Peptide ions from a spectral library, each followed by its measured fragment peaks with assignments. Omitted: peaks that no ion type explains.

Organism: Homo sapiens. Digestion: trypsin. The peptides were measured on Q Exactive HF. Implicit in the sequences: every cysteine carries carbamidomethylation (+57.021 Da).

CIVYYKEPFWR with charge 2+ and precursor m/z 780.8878
[246.127, 999] (a2)|[274.122, 629] (b2)|[605.321, 542] (y4)|
[1025.519, 520] (y7)|[1188.581, 442] (y8)|[1287.658, 412] (y9)|
[373.189, 321] (b3)|[862.454, 288] (y6)|[734.351, 112] (y5)|
[136.075, 108] (Y immonium)|[175.119, 87] (y1)
Probability: 99%

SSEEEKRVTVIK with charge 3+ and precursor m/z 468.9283
[129.102, 999] (y1-H2O)|[130.087, 708] (y1-NH3)|[147.113, 628] (y1)|
[147.077, 529] (a2)|[615.856, 501] (y10++)|[102.055, 422] (E immonium)|
[659.374, 414] (y11++)|[551.334, 291] (y9++)|[260.197, 242] (y2)|
[486.817, 225] (y8++)|[175.072, 219] (b2)|[422.293, 208] (y7++)|
[189.086, 119] (int SE-CO)|[217.081, 93] (int SE)|[439.920, 87] (y11+++)|
[607.348, 87] (y10-NH3++)|[606.847, 86] (y10-H2O++)|[286.103, 80] (b3-H2O)|
[199.070, 73] (int SE-H2O)|[157.061, 61] (b2-H2O)
Probability: 99%

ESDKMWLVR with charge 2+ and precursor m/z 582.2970
[704.389, 999] (y5)|[175.119, 717] (y1)|[573.348, 691] (y4)|
[387.271, 194] (y3)|[832.489, 192] (y6)|[416.745, 174] (y6++)|
[274.188, 160] (y2)
Probability: 99%

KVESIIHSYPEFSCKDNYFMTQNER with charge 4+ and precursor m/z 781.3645
[110.072, 999] (H immonium)|[1033.443, 766] (y16++)|[778.348, 741] (y6)|
[925.420, 668] (y7)|[438.748, 588] (b8-H2O++)|[404.239, 429] (b7++)|
[647.308, 406] (y5)|[120.081, 383] (F immonium)|[447.756, 325] (b8++)|
[136.075, 299] (Y immonium)|[1088.475, 281] (y8)|[175.118, 265] (y1)|
[227.103, 262] (int PE)|[1202.518, 186] (y9)|[1317.534, 171] (y10)|
[920.394, 165] (y14++)|[546.261, 161] (y4)|[225.097, 135] (int HS)|
[1114.964, 123] (y17++)|[520.280, 122] (b9-H2O++)|[723.328, 118] (y11++)|
[670.405, 112] (b6)|[1158.481, 107] (y18++)|[418.202, 96] (y3)|
[1227.013, 95] (y19++)|[839.405, 89] (b14++)|[251.148, 87] (int IH)|
[199.107, 85] (int PE-CO)
Probability: 99%